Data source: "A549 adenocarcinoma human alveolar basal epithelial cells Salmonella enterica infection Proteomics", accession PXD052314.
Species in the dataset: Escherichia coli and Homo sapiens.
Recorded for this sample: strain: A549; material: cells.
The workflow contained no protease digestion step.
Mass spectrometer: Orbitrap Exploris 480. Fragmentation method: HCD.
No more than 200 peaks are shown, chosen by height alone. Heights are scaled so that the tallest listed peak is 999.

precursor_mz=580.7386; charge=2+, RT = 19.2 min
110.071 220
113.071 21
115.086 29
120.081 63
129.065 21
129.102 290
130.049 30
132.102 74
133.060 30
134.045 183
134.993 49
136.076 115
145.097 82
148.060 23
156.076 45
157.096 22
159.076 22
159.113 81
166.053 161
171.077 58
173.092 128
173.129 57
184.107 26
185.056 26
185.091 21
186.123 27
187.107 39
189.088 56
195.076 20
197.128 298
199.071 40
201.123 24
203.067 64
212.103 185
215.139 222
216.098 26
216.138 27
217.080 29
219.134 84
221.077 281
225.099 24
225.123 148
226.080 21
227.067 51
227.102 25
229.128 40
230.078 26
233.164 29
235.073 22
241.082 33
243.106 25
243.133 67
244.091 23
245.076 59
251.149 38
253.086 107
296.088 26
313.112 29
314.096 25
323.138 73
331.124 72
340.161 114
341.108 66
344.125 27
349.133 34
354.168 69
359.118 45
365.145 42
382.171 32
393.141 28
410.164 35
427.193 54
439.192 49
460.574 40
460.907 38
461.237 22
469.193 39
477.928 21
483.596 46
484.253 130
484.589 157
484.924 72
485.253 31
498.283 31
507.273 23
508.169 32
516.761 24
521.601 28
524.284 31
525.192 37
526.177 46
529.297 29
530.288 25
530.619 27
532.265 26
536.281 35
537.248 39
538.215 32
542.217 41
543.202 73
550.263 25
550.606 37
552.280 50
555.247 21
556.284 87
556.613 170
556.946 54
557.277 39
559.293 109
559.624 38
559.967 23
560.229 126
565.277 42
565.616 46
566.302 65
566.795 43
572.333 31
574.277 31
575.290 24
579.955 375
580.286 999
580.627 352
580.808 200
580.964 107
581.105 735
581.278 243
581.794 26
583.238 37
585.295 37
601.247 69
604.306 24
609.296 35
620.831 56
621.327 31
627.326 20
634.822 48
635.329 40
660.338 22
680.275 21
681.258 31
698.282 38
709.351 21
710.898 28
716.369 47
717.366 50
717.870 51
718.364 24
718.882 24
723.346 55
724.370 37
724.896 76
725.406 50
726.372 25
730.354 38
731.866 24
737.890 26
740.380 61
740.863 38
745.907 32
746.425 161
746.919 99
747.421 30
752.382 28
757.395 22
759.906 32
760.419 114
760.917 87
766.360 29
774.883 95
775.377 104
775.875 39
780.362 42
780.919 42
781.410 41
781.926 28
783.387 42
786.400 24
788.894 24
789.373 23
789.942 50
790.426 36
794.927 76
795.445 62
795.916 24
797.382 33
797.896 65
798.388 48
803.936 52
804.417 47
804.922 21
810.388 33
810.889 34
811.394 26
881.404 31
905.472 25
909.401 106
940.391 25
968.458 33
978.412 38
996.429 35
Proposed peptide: ELEDNPNQSD
Estimated confidence: high
Close rivals: none close
Modifications: none | Formula: C45H69N13O23 | Intensity explained: 11% | Backbone bonds with an ion: 5 of 9 | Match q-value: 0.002 | Source protein: Casein kinase II subunit beta (CSNK2B, P67870) | Residues: 61-70 | Organism: Homo sapiens | Measured neutral mass: 1159.463 Da
Identified fragments:
ion	m/z
y1	134.045
y2-H2O	203.067
a2	215.139
y2	221.077
b2-H2O	225.123
b2	243.133
y3-H2O	331.124
y3	349.133
b3-H2O	354.168
b4-H2O	469.193
y5-H2O	542.217
y5-NH3	543.202
y5	560.229
b5-H2O	583.238
b5	601.247